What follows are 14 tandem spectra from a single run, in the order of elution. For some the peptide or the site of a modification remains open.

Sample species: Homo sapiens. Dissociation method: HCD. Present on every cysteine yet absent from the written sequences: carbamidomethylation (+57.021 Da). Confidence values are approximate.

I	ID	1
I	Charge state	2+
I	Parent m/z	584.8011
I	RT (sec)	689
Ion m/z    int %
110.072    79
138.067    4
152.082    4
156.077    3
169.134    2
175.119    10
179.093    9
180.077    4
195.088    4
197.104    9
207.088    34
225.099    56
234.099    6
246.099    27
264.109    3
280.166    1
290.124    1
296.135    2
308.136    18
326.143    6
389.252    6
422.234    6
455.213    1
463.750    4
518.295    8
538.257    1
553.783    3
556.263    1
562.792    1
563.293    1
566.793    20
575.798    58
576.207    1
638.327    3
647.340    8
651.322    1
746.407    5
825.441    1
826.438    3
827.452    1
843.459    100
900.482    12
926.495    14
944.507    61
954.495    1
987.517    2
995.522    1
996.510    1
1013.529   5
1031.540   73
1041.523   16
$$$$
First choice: HSTPVEETLR
Estimated confidence: near certain
Calculated mass: 1167.5884 Da
Stretches of unproven order: T8-L9
Peak annotations:
175.12 y1 +R
389.25 y3 +TL
518.30 y4 +E
647.34 y5 +E
746.41 y6 +V
843.46 y7 +P
422.23 y7^2
944.51 y8 +T
1031.54 y9 +S
225.10 b2 +HS
326.14 b3 +T
826.44 y7-NH3
926.50 y8-H2O
463.75 y8-H2O^2
1013.53 y9-H2O
207.09 b2-H2O
308.14 b3-H2O
197.10 a2
575.80 precursor-H2O^2
455.21 internal-PVEE
556.26 internal-PVEET
110.07 Imm-H

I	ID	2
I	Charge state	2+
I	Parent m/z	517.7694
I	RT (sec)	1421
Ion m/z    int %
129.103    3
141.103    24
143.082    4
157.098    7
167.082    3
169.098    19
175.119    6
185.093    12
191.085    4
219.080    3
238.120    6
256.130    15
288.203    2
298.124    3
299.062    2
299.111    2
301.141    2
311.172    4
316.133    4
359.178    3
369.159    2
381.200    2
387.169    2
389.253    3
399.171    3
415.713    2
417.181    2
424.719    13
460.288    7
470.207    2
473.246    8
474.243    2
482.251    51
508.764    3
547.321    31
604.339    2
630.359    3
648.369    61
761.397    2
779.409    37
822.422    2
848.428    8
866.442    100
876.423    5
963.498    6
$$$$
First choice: APSMTSATLR
Estimated confidence: near certain
Calculated mass: 1033.5226 Da
Stretches of unproven order: none
Peak annotations:
175.12 y1 +R
288.20 y2 +L
389.25 y3 +T
460.29 y4 +A
547.32 y5 +S
648.37 y6 +T
779.41 y7 +M
866.44 y8 +S
963.50 y9 +P
482.25 y9^2
169.10 b2 +AP
256.13 b3 +S
387.17 b4 +M
630.36 y6-H2O
761.40 y7-H2O
381.20 y7-H2O^2
848.43 y8-H2O
424.72 y8-H2O^2
473.25 y9-H2O^2
238.12 b3-H2O
369.16 b4-H2O
470.21 b5-H2O
141.10 a2
359.18 a4
508.76 precursor-H2O^2
157.10 internal-PS-CO
167.08 internal-PS-H2O
185.09 internal-PS
191.09 internal-SM-CO
219.08 internal-SM
298.12 internal-PSM-H2O
316.13 internal-PSM
417.18 internal-PSMT

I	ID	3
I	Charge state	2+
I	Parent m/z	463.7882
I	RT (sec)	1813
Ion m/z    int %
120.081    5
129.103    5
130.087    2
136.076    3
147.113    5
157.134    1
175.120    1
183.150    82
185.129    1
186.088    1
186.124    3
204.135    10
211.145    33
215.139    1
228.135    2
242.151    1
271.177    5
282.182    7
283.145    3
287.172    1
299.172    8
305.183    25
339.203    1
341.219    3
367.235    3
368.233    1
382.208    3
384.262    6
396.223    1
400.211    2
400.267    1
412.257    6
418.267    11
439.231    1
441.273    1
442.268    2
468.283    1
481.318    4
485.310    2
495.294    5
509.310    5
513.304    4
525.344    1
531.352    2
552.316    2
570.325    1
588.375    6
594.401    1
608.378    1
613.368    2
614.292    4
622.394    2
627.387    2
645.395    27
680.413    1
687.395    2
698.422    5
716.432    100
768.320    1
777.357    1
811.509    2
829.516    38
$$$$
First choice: PLAGGLLTGK
Estimated confidence: near certain
Calculated mass: 925.5597 Da
Stretches of unproven order: none
Peak annotations:
147.11 y1 +K
204.14 y2 +G
305.18 y3 +T
418.27 y4 +L
531.35 y5 +L
588.38 y6 +G
645.40 y7 +G
716.43 y8 +A
829.52 y9 +L
211.15 b2 +PL
282.18 b3 +A
339.20 b4 +G
396.22 b5 +G
509.31 b6 +L
622.39 b7 +L
129.10 y1-H2O
130.09 y1-NH3
186.12 y2-H2O
287.17 y3-H2O
627.39 y7-H2O
698.42 y8-H2O
811.51 y9-H2O
183.15 a2
368.23 a5
481.32 a6
594.40 a7
157.13 internal-LA-CO
185.13 internal-LA
186.09 internal-AGG
215.14 internal-LT
228.14 internal-GGL
242.15 internal-LAG
299.17 internal-LAGG
341.22 internal-GGLL

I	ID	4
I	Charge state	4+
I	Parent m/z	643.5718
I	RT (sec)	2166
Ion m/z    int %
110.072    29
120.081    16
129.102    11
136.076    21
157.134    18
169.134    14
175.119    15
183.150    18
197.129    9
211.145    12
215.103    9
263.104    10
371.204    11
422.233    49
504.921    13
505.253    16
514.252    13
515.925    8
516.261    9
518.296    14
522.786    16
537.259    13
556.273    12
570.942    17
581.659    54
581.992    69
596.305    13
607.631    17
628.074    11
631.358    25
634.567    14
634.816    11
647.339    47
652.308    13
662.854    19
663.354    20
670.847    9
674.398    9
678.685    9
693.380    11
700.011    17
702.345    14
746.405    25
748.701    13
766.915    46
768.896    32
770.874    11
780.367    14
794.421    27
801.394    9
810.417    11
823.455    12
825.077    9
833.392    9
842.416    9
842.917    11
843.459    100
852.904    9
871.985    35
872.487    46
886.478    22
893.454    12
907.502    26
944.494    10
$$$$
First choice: RVDLFYLHM(ox)PDHSTPVEETLR
Estimated confidence: near certain
Calculated mass: 2570.2588 Da
Stretches of unproven order: R1-D3, L4-F5, P10-D11, S13-T14, E18-L20
Peak annotations:
175.12 y1 +R
518.30 y4 +ETL
647.34 y5 +E
746.41 y6 +V
843.46 y7 +P
422.23 y7^2
371.20 b3 +RVD
631.36 b5 +LF
794.42 b6 +Y
907.50 b7 +L
522.79 b8^2 +H
596.31 b9^2 +M(ox)
702.35 b11^2 +PD
770.87 b12^2 +H
514.25 b12^3
110.07 Imm-H
120.08 Imm-F
136.08 Imm-Y

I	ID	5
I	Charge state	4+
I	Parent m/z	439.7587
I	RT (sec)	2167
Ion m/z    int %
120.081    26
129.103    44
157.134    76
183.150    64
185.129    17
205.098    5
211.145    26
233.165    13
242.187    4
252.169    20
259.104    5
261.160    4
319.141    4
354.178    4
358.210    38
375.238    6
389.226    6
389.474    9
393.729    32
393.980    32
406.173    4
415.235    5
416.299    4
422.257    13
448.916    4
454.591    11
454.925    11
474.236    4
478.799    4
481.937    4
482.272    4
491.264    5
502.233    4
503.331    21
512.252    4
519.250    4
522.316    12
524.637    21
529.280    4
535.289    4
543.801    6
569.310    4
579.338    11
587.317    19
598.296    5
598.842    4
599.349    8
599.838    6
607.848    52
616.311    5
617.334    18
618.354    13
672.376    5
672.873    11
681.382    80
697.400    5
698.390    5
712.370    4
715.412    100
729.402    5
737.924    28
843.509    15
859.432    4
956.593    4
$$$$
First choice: none found

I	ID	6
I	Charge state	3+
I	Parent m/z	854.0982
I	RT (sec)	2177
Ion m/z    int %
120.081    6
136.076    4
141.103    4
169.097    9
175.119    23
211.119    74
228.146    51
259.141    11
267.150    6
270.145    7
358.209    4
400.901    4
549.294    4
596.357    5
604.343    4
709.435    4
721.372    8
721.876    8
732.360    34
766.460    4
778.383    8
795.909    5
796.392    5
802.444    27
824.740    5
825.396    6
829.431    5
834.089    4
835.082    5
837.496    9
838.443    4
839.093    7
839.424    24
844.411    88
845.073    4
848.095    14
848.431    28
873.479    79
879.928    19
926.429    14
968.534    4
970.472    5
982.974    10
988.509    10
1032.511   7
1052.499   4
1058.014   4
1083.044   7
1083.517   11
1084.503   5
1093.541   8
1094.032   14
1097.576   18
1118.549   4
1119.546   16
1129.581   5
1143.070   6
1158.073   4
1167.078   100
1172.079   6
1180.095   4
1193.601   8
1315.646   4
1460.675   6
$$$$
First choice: ARPATVLGAMEMGRRMDAPTSAAVT
Estimated confidence: near certain
Calculated mass: 2559.2720 Da
Stretches of unproven order: A1-R2, M12-R14, R15-P19, T20-T25
Peak annotations:
549.29 y6
1119.55 y11
732.36 y14^2 +MGR
926.43 y18^2
982.97 y19^2 +L
1032.51 y20^2 +V
1083.04 y21^2 +T
1118.55 y22^2 +A
1167.08 y23^2 +P
778.38 y23^3
228.15 b2 +AR
596.36 b6
709.44 b7 +L
766.46 b8 +G
837.50 b9 +A
968.53 b10 +M
1097.58 b11 +E
721.37 b14^2 +MGR
1315.65 y13-NH3
1158.07 y23-H2O^2
211.12 b2-NH3
848.10 precursor-H2O^3
848.43 precursor-NH3^3
141.10 internal-PA-CO
169.10 internal-PA
270.15 internal-PAT
721.88 b14^2+i

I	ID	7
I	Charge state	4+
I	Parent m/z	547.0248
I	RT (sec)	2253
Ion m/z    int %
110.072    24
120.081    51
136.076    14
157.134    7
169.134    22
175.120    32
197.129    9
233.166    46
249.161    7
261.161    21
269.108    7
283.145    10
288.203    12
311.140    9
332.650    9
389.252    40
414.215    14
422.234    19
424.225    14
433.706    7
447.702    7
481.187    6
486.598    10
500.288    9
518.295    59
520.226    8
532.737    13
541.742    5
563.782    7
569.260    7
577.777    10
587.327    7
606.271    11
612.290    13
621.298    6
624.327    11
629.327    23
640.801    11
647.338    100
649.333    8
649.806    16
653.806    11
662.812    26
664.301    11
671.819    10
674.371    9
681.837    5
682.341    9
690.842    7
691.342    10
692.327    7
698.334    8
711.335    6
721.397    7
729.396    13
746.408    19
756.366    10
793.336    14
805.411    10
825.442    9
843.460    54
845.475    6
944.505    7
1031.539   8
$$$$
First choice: LFYLHMPDHSTPVEETLR
Estimated confidence: near certain
Calculated mass: 2184.0674 Da
Stretches of unproven order: L4-H5, P7-H9
Peak annotations:
175.12 y1 +R
288.20 y2 +L
389.25 y3 +T
518.30 y4 +E
647.34 y5 +E
746.41 y6 +V
843.46 y7 +P
422.23 y7^2
944.51 y8 +T
1031.54 y9 +S
690.84 y12^2 +PDH
756.37 y13^2 +M
691.34 y17^3
261.16 b2 +LF
424.23 b3 +Y
674.37 b5 +LH
805.41 b6 +M
577.78 b9^2 +PDH
621.30 b10^2 +S
671.82 b11^2 +T
500.29 y4-H2O
629.33 y5-H2O
825.44 y7-H2O
681.84 y12-H2O^2
612.29 b10-H2O^2
662.81 b11-H2O^2
711.34 b12-H2O^2
233.17 a2
169.13 internal-PV-CO
197.13 internal-PV
269.11 internal-HM
283.15 internal-FY-CO
311.14 internal-FY
414.22 internal-YLH
481.19 internal-HMPD
110.07 Imm-H
120.08 Imm-F
136.08 Imm-Y

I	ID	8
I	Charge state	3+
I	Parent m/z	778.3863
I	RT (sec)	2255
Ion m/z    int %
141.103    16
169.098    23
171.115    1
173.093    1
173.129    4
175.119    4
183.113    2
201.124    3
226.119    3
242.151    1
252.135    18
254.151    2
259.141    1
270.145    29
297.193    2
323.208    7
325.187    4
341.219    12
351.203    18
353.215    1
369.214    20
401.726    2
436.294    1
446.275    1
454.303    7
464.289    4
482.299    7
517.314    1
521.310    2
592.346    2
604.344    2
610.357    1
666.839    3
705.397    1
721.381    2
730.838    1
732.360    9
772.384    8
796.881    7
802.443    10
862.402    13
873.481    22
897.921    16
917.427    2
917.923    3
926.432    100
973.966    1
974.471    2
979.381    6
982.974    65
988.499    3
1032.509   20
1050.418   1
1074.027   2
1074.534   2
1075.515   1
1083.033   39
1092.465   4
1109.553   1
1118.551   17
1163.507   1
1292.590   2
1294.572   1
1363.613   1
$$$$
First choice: PATVLGAMEMGRRMDAPTSAAVT
Estimated confidence: very likely
Calculated mass: 2332.1338 Da
Stretches of unproven order: G11-T23
Peak annotations:
666.84 y13^2
732.36 y14^2 +M
796.88 y15^2 +E
862.40 y16^2 +M
897.92 y17^2 +A
926.43 y18^2 +G
982.97 y19^2 +L
1032.51 y20^2 +V
1083.03 y21^2 +T
1118.55 y22^2 +A
169.10 b2 +PA
270.15 b3 +T
369.21 b4 +V
482.30 b5 +L
610.36 b7 +GA
201.12 y2-H2O
917.43 y18-H2O^2
917.92 y18-NH3^2
973.97 y19-H2O^2
1074.03 y21-H2O^2
1109.55 y22-H2O^2
252.14 b3-H2O
351.20 b4-H2O
464.29 b5-H2O
521.31 b6-H2O
592.35 b7-H2O
141.10 a2
242.15 a3
341.22 a4
454.30 a5
772.38 precursor-H2O^3
171.12 internal-LG
173.09 internal-AT
974.47 y19-H2O^2+i
1074.53 y21-H2O^2+i

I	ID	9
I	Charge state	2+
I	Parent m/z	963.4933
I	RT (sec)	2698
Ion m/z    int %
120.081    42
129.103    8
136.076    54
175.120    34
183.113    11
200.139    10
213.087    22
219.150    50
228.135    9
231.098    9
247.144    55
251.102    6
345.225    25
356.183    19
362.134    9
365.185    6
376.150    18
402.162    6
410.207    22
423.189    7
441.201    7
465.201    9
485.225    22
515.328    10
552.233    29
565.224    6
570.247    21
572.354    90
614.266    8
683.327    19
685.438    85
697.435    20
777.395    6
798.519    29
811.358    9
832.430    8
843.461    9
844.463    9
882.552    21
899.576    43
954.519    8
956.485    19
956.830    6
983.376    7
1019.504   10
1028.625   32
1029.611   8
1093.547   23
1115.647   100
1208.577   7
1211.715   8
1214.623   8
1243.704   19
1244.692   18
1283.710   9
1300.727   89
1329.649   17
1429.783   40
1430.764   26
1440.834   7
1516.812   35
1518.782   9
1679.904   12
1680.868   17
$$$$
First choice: FVYSEGQSETILGGLGLR
Estimated confidence: very likely
Calculated mass: 1924.9894 Da
Stretches of unproven order: F1-V2, G14-L15, G16-L17
Peak annotations:
175.12 y1 +R
345.23 y3 +GL
515.33 y5 +GL
572.35 y6 +G
685.44 y7 +L
798.52 y8 +I
899.58 y9 +T
1028.63 y10 +E
1115.65 y11 +S
1243.70 y12 +Q
1300.73 y13 +G
1429.78 y14 +E
1516.81 y15 +S
247.14 b2 +FV
410.21 b3 +Y
811.36 b7
882.55 y9-NH3
1283.71 y13-NH3
219.15 a2
213.09 internal-ET-H2O
228.14 internal-LGG
231.10 internal-ET
251.10 internal-YS
402.16 internal-SEGQ
120.08 Imm-F
136.08 Imm-Y

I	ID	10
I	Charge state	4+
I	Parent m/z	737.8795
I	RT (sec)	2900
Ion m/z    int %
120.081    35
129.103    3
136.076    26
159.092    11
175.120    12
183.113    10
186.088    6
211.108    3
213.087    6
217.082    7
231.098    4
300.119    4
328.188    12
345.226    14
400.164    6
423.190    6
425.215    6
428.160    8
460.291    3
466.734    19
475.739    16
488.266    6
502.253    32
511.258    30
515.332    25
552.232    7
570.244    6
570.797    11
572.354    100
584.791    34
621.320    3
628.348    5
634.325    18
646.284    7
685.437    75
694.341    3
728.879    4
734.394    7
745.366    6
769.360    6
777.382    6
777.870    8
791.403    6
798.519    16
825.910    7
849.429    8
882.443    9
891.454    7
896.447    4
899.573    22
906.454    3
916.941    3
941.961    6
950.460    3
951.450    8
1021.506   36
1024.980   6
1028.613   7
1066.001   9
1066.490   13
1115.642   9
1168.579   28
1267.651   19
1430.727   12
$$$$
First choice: (ac)-RGHTEIDTAFVYSEGQSETILGGLGLR
Estimated confidence: very likely
Calculated mass: 2947.4676 Da
Stretches of unproven order: R1-Q16, G23-L24, G25-L26
Peak annotations:
175.12 y1 +R
345.23 y3 +GL
515.33 y5 +GL
572.35 y6 +G
685.44 y7 +L
798.52 y8 +I
899.57 y9 +T
1028.61 y10 +E
1115.64 y11 +S
120.08 Imm-F
136.08 Imm-Y

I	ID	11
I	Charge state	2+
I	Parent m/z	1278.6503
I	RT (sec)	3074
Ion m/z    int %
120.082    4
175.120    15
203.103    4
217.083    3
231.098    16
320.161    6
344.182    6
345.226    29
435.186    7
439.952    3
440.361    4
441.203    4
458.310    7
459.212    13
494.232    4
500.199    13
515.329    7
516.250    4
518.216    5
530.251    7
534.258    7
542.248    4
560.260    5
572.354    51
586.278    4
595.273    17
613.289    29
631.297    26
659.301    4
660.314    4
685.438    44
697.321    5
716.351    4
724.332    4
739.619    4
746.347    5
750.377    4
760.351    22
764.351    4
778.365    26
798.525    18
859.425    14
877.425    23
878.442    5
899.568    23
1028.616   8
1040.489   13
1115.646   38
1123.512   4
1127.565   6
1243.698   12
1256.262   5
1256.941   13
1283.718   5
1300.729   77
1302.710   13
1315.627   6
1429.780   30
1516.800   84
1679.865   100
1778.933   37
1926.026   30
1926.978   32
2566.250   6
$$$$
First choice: TEIDTAFVYSEGQSETILGGLGLR
Estimated confidence: near certain
Calculated mass: 2555.2755 Da
Stretches of unproven order: T1-E2, G22-L23
Peak annotations:
175.12 y1 +R
345.23 y3 +GL
458.31 y4 +L
515.33 y5 +G
572.35 y6 +G
685.44 y7 +L
798.53 y8 +I
899.57 y9 +T
1028.62 y10 +E
1115.65 y11 +S
1243.70 y12 +Q
1300.73 y13 +G
1429.78 y14 +E
1516.80 y15 +S
1679.87 y16 +Y
1778.93 y17 +V
1926.03 y18 +F
231.10 b2 +TE
344.18 b3 +I
459.21 b4 +D
560.26 b5 +T
631.30 b6 +A
778.37 b7 +F
877.43 b8 +V
1040.49 b9 +Y
441.20 b4-H2O
542.25 b5-H2O
613.29 b6-H2O
760.35 b7-H2O
859.43 b8-H2O
203.10 a2
217.08 internal-DT
320.16 internal-TAF
435.19 internal-DTAF
120.08 Imm-F

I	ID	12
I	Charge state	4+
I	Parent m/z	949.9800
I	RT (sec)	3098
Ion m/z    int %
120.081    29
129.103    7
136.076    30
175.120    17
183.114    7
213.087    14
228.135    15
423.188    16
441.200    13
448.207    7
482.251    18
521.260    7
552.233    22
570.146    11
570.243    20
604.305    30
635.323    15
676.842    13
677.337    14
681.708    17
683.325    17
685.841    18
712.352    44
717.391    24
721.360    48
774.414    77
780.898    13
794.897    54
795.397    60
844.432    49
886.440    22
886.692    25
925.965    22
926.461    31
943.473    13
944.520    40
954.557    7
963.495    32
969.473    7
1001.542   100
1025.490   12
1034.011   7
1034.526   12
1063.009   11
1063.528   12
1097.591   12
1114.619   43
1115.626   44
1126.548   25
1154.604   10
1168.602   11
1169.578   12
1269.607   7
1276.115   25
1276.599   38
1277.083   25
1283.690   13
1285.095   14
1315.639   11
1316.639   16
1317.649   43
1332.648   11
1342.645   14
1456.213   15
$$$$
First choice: AFLERGHTEIDTAFVYSEGQSETILGGLGLRLGGSD selected as M+1
Estimated confidence: very likely
Calculated mass: 3794.8751 Da
Stretches of unproven order: A1-E9, G19-Q20, S21-T23, G27-L28, L32-D36
Peak annotations:
448.21 y5
604.31 y6 +R
717.39 y7 +L
774.41 y8 +G
944.52 y10 +GL
1001.54 y11 +G
1114.62 y12 +L
521.26 b9^2
1154.60 b10 +I
1269.61 b11 +D
635.32 b11^2
685.84 b12^2 +T
721.36 b13^2 +A
794.90 b14^2 +F
844.43 b15^2 +V
925.97 b16^2 +Y
969.47 b17^2 +S
1034.01 b18^2 +E
1126.55 b20^2 +GQ
1285.10 b23^2 +SET
1097.59 y12-NH3
1169.58 y23-NH3^2
676.84 b12-H2O^2
677.34 b12-NH3^2
712.35 b13-H2O^2
1025.49 b18-NH3^2
1276.12 b23-H2O^2
1276.60 b23-NH3^2
1332.65 b24-H2O^2
228.14 internal-LGG
120.08 Imm-F
136.08 Imm-Y
795.40 b14^2+i
926.46 b16^2+i
1115.63 y12+i

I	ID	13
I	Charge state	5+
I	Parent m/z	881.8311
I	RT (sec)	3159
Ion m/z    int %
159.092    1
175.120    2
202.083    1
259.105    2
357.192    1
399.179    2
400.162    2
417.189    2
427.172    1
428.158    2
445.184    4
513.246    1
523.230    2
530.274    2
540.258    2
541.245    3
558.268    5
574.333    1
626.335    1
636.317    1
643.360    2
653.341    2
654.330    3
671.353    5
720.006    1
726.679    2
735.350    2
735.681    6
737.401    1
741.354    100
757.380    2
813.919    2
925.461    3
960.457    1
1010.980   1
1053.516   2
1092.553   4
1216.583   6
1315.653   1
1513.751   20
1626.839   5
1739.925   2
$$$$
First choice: (ac)-LGLSNYAAWEVAEICTLCKSNGWILPTVYQGMYNAITR
Estimated confidence: very likely
Calculated mass: 4404.1381 Da
Stretches of unproven order: L1-K19, S20-W23, P26-T27, G31-M32, N34-T37
Peak annotations:
175.12 y1 +R
574.33 y5
737.40 y6 +Y
925.46 y8 +GM
1053.52 y9 +Q
1216.58 y10 +Y
1315.65 y11 +V
1513.75 y13 +PT
757.38 y13^2
1626.84 y14 +L
813.92 y14^2
1739.93 y15 +I
1092.55 y19^2
259.11 internal-SNG
357.19 internal-GWI
445.18 internal-SNGW
159.09 Imm-W

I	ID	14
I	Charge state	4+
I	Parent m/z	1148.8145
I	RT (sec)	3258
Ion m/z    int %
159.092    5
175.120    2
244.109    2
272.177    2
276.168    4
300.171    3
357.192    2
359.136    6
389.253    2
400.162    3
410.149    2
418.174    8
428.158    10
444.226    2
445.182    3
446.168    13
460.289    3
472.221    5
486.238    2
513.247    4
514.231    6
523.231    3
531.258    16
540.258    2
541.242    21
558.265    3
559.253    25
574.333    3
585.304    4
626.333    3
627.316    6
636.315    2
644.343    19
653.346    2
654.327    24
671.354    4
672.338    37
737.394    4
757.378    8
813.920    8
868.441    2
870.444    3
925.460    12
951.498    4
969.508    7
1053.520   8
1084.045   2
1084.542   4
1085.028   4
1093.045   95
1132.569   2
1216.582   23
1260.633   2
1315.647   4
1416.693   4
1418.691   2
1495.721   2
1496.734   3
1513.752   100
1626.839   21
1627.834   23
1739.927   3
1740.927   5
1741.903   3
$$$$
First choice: VELGLSNYAAWEVAEICTLCKSN(deam)GWILPTVYQGMYNAITR
Estimated confidence: likely
Other possibilities: VELGLSN(deam)YAAWEVAEICTLCKSNGWILPTVYQGMYNAITR - long shot; VELGLSNYAAWEVAEICTLCKSNGWILPTVYQGMYNAITR selected as M+1 - long shot
Peak annotations (first sequence):
175.12 y1 +R
276.17 y2 +T
389.25 y3 +I
460.29 y4 +A
574.33 y5 +N
737.39 y6 +Y
868.44 y7 +M
925.46 y8 +G
1053.52 y9 +Q
1216.58 y10 +Y
1315.65 y11 +V
1416.69 y12 +T
1513.75 y13 +P
757.38 y13^2
1626.84 y14 +L
813.92 y14^2
1739.93 y15 +I
1093.05 y19^2
1496.73 y13-NH3
1084.05 y19-H2O^2
1084.54 y19-NH3^2
244.11 internal-GW
272.18 internal-WI-CO
300.17 internal-WI
357.19 internal-GWI
359.14 internal-N(deam)GW
446.17 internal-SN(deam)GW
472.22 internal-N(deam)GWI
486.24 internal-AWEV
159.09 Imm-W
1627.83 y14+i
1740.93 y15+i